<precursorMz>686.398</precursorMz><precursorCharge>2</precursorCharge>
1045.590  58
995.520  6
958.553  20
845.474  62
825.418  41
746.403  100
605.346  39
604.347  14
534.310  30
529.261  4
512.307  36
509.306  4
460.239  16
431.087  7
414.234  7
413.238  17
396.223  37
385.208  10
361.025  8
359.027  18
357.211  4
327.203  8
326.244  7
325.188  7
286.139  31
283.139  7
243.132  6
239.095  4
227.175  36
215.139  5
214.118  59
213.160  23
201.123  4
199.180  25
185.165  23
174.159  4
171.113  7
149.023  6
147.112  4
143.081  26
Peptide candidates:
  AAALSIIPTSTGAAK, very likely
PTMs: none | Calculated mass: 1370.7769 Da | Intensity explained: 38% | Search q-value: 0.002
Labelled peaks: y1 at 147.112, y9 at 845.474, y10 at 958.553, y11 at 1045.590, b2 at 143.081, b3 at 214.118, b4 at 327.203, b5 at 414.234, y2-17 at 201.123, b5-18 at 396.223, b6-18 at 509.306, internal PTS at 286.139

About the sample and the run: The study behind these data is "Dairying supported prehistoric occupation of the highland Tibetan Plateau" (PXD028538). Recorded for this sample: extract: SP3 protein extraction, tryptic peptides. The peptides result from digestion with trypsin. Analysis was carried out on Q Exactive.